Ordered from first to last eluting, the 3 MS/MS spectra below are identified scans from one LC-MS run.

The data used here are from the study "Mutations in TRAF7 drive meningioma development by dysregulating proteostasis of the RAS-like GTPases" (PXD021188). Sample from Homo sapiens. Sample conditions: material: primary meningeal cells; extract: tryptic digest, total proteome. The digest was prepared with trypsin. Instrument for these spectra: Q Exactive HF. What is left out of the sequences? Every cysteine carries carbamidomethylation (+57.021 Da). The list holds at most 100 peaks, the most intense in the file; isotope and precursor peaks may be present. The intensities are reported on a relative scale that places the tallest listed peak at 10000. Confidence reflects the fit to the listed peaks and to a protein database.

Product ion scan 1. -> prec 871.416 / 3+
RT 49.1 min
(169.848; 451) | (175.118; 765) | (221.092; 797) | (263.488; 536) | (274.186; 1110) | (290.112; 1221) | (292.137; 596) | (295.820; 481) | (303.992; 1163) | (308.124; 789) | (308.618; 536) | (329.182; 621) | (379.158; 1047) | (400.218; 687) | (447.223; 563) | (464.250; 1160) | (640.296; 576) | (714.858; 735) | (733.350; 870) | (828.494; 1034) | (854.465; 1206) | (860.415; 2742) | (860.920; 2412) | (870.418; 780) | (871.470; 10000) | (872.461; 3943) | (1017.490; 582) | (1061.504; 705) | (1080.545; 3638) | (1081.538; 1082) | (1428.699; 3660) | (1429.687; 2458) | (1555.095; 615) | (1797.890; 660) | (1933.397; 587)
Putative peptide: YGSALASAGDPGHPNHPLHASQNSAR
Reliability: high, 90%
Could also be: none close
Monoisotopic mass: 2611.2276 Da
Intensity explained: 40%
Stretches of unproven order: Y1-G2, L5-D10, P11-H13, P14-H16, P17-H19, A20-Q22, N23-A25
Peak annotations: 175.118 = y1 | 447.223 = y4 | 733.350 = y7 | 1080.545 = y10 | 1428.699 = y13 | 714.858 = y13(2+) | 860.415 = y16(2+) | 221.092 = b2 | 308.124 = b3 | 379.158 = b4 | 290.112 = b3-H2O | 292.137 = internal PGH | 329.182 = internal GSAL | 860.920 = y16(2+)+i

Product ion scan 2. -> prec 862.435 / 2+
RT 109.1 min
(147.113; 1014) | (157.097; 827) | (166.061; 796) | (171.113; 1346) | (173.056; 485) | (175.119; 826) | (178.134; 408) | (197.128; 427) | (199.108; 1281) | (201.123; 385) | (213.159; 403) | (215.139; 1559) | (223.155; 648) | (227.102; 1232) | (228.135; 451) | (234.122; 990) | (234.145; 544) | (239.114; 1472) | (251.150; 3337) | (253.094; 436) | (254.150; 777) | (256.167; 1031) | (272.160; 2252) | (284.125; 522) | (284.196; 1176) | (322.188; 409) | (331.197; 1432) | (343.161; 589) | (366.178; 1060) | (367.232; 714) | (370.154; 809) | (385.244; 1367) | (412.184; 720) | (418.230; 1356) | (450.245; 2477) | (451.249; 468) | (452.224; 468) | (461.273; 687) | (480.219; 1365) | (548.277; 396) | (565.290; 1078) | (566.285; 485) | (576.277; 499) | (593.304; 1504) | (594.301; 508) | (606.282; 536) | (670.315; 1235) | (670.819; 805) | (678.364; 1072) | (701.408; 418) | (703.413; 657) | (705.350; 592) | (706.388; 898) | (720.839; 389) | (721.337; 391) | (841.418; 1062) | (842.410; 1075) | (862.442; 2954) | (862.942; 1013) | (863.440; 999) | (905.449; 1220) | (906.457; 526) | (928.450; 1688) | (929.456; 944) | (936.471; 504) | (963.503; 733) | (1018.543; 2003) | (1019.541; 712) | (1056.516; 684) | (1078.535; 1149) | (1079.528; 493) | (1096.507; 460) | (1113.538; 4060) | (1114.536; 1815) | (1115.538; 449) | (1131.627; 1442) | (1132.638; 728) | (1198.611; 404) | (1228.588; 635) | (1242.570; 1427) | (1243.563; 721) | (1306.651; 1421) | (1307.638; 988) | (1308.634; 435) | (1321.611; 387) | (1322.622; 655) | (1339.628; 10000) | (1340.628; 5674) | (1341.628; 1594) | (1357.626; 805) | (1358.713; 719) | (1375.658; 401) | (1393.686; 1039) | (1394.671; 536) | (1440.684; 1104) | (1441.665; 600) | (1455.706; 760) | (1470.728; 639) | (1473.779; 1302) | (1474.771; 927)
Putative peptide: RGIGGIFFDDLDSPSK
Reliability: high, 90%
Could also be: none close
Monoisotopic mass: 1722.8577 Da
Intensity explained: 14%
Stretches of unproven order: R1-F7, F8-D9, L11-D12
Peak annotations: 147.113 = y1 | 234.145 = y2 | 331.197 = y3 | 418.230 = y4 | 701.408 = b7 | 963.503 = b9 | 1078.535 = b10 | 1306.651 = b12 | 1393.686 = b13 | 1322.622 = y12-H2O | 1375.658 = b13-H2O | 862.442 = precursor(2+) | 862.942 = precursor(2+)+i | 863.440 = precursor(2+)+2i

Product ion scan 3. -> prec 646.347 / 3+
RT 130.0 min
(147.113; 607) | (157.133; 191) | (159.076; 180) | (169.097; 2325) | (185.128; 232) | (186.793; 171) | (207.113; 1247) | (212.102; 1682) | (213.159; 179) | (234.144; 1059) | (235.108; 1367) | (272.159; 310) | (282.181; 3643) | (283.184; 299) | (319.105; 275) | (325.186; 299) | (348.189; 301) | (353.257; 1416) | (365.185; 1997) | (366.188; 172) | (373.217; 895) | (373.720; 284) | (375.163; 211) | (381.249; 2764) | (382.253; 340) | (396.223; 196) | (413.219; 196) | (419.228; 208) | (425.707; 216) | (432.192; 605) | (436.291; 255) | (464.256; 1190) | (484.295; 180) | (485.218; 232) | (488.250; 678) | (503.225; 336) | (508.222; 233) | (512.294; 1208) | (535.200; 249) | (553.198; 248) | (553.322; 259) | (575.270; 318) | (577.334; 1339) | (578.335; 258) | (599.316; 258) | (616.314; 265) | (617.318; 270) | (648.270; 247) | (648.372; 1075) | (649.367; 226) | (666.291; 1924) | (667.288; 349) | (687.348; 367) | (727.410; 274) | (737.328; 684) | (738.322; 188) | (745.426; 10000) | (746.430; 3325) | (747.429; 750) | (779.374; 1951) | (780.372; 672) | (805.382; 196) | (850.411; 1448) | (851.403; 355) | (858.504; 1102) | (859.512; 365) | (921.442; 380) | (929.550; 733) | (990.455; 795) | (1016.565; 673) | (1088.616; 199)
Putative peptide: YAICSALAASALPALVMSK
Reliability: very high, 99%
Could also be: none close
Monoisotopic mass: 1936.0162 Da
Intensity explained: 77%
Stretches of unproven order: Y1-A2, S5-A6
Peak annotations: 147.113 = y1 | 234.144 = y2 | 365.185 = y3 | 464.256 = y4 | 577.334 = y5 | 648.372 = y6 | 745.426 = y7 | 373.217 = y7(2+) | 858.504 = y8 | 929.550 = y9 | 235.108 = b2 | 348.189 = b3 | 508.222 = b4 | 666.291 = b6 | 779.374 = b7 | 850.411 = b8 | 921.442 = b9 | 727.410 = y7-H2O | 207.113 = a2 | 157.133 = internal AI-CO | 159.076 = internal SA | 169.097 = internal PA | 185.128 = internal AI | 213.159 = internal LV | 272.159 = internal SAL | 282.181 = internal ALP | 319.105 = internal CSA | 381.249 = internal PALV | 432.192 = internal AICS | 283.184 = internal ALP+i | 366.188 = y3+i | 373.720 = y7(2+)+i | 382.253 = internal PALV+i | 578.335 = y5+i | 746.430 = y7+i | 747.429 = y7+2i | 780.372 = b7+i | 859.512 = y8+i